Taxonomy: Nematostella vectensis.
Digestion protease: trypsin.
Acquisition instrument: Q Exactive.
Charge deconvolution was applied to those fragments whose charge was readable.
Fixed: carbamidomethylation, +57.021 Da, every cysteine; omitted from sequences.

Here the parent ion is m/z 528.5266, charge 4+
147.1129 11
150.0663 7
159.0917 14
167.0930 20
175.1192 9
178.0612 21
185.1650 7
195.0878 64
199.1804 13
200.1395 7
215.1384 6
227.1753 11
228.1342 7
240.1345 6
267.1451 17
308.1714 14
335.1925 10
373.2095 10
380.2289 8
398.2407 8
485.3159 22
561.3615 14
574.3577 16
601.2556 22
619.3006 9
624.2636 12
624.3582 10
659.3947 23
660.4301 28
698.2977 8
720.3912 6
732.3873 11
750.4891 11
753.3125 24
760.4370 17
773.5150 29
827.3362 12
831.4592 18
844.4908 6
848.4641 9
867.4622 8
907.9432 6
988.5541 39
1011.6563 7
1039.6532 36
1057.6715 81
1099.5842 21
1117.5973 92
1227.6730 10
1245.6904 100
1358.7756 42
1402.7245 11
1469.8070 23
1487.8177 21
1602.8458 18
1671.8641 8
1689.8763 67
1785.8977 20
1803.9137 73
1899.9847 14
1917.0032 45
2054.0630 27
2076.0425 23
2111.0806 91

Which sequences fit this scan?
1. GHINSDEIKETIDRLNTR (99%)

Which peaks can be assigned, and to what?
  1245.6904 y10
  1117.5973 y9
  2111.0806 p
  1803.9137 y15
  1689.8763 y14
  195.0878 b2
  1917.0032 y16
  1358.7756 y11
  988.5541 y8
  2054.0630 y17
  753.3125 b7
  1469.8070 y12-H2O
  659.3947 y5
  1487.8177 y12
  1099.5842 y9-H2O
  1785.8977 y15-H2O
  167.0930 a2
  1602.8458 y13
  308.1714 b3
  1899.9847 y16-NH3
  1227.6730 y10-H2O
  175.1192 y1
  1671.8641 y14-H2O
  228.1342 internal IN
  200.1395 internal IN-CO
  215.1384 internal TI

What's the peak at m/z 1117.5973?
Assignment for m/z 1117.5973: y9, i.e. the last 9 residues (ETIDRLNTR), charge 1+.

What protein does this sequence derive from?
Spectrin beta chain (NEMVEDRAFT_v1g165235, A7S1C0), residues 895 to 912.

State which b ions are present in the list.
b2, b3 and b7.

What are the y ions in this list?
y1, y5, y8, y9, y10, y11, y12, y13, y14, y15, y16 and y17.